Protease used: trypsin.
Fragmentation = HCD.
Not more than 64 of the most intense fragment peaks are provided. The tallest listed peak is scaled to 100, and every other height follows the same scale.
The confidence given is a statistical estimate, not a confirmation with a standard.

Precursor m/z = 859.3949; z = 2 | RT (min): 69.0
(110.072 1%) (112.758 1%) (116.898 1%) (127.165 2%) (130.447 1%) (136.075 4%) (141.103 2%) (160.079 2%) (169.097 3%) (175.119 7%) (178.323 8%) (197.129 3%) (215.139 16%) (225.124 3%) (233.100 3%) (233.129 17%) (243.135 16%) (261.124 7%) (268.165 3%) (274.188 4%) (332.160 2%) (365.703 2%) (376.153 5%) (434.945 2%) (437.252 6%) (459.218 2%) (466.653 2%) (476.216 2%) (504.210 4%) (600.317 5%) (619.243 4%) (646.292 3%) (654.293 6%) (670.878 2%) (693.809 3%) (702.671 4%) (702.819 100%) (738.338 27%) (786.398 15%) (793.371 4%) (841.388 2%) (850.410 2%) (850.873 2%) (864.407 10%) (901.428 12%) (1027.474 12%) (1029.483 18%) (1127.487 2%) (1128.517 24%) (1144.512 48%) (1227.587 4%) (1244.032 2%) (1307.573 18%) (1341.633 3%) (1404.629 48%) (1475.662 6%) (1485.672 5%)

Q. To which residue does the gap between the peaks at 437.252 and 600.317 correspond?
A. Taking the difference yields 163.065, in agreement with tyrosine (Y), residue mass 163.063.

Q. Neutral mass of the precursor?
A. In daltons, 1716.775, from (m/z − 1.00728) × 2.

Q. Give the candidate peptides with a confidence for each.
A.
1. ELAPYDQDWYYVR [99%]

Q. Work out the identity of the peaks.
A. 136.075 Imm-Y, 141.103 internal-AP-CO, 169.097 internal-AP, 175.119 y(1), 215.139 a(2), 225.124 b(2)-H2O, 233.129 internal-PY-CO, 243.135 b(2), 261.124 internal-PY, 274.188 y(2), 332.160 internal-APY, 376.153 internal-PYD, 437.252 y(3), 504.210 internal-PYDQ, 600.317 y(4), 619.243 internal-PYDQD, 654.293 y(9)^2+, 693.809 y(10)-H2O^2+, 702.819 y(10)^2+, 738.338 y(11)^2+, 786.398 y(5), 901.428 y(6), 1029.483 y(7), 1127.487 y(8)-NH3, 1144.512 y(8), 1307.573 y(9), 1404.629 y(10), 1475.662 y(11)

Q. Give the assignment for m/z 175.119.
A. The ion observed at m/z 175.119 is y(1). It represents the last residue (R), charge 1+.

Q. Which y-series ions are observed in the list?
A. y1, y2, y3, y4, y5, y6, y7, y8, y9, y10 and y11.

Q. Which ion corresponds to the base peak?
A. m/z 702.819, ion y(10)^2+, the last 10 residues (PYDQDWYYVR), charge 2+.